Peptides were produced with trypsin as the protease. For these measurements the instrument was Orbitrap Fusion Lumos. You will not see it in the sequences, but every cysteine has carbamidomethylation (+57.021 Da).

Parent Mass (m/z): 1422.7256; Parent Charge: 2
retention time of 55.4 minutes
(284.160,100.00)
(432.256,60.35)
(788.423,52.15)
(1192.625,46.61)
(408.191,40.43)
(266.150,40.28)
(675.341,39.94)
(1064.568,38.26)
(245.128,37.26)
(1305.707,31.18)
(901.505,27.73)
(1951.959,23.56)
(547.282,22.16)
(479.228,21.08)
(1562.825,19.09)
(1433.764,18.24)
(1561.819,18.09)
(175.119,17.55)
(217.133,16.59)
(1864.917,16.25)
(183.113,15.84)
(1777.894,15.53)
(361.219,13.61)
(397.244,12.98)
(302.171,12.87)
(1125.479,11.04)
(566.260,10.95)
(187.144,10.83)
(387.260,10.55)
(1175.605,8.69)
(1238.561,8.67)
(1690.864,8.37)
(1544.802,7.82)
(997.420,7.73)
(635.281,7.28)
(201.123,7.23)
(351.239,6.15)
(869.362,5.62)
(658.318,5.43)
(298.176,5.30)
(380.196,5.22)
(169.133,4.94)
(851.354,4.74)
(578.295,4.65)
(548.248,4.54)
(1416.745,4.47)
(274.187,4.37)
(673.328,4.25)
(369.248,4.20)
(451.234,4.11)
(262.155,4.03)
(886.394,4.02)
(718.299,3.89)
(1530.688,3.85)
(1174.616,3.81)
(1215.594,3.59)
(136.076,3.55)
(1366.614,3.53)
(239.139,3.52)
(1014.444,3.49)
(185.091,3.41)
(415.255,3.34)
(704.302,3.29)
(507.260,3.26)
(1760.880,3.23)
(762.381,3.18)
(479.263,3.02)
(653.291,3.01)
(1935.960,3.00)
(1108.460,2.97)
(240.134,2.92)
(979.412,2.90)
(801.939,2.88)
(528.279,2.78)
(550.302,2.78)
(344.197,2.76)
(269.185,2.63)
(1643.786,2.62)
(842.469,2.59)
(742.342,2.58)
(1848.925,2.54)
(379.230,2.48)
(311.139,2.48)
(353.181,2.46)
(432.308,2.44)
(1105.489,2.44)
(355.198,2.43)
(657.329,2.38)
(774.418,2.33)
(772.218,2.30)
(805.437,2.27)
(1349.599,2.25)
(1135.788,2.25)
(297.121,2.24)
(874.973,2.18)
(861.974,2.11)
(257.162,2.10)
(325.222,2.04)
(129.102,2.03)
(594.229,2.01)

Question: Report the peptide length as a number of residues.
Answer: A total of 25 residues.

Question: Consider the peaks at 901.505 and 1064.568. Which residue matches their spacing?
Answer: The separation is 163.063, consistent with tyrosine (Y) at residue mass 163.063.

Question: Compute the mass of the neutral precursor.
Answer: It is 2843.437 Da, since (m/z − 1.00728) × 2 gives that value.

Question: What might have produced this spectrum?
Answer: VTTIPFYASSSEQQIQYIIQDASVR - 99%

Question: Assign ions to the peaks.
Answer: 175.12 = y1, 274.19 = y2, 361.22 = y3, 432.26 = y4, 547.28 = y5, 675.34 = y6, 788.42 = y7, 901.51 = y8, 1064.57 = y9, 1192.63 = y10, 1305.71 = y11, 1433.76 = y12, 1561.82 = y13, 1690.86 = y14, 1777.89 = y15, 1864.92 = y16, 1951.96 = y17, 1215.59 = y21++, 201.12 = b2, 302.17 = b3, 415.26 = b4, 257.16 = y2-NH3, 344.20 = y3-NH3, 657.33 = y6-H2O, 658.32 = y6-NH3, 1174.62 = y10-H2O, 1175.61 = y10-NH3, 1416.75 = y12-NH3, 1544.80 = y13-NH3, 1760.88 = y15-NH3, 183.11 = b2-H2O, 284.16 = b3-H2O, 397.24 = b4-H2O, 387.26 = a4, 217.13 = int(PF-CO), 245.13 = int(PF), 311.14 = int(FY), 408.19 = int(PFY), 479.23 = int(PFYA), 566.26 = int(PFYAS), 653.29 = int(PFYASS), 136.08 = Y immonium, 1562.83 = y13 iso1

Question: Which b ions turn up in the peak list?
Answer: b2, b3 and b4.

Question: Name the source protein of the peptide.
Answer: Long-chain-fatty-acid--CoA ligase (PI172_0137, A0AAD1F649), residues 86 to 110 (not unique: other genes encoding it, 3).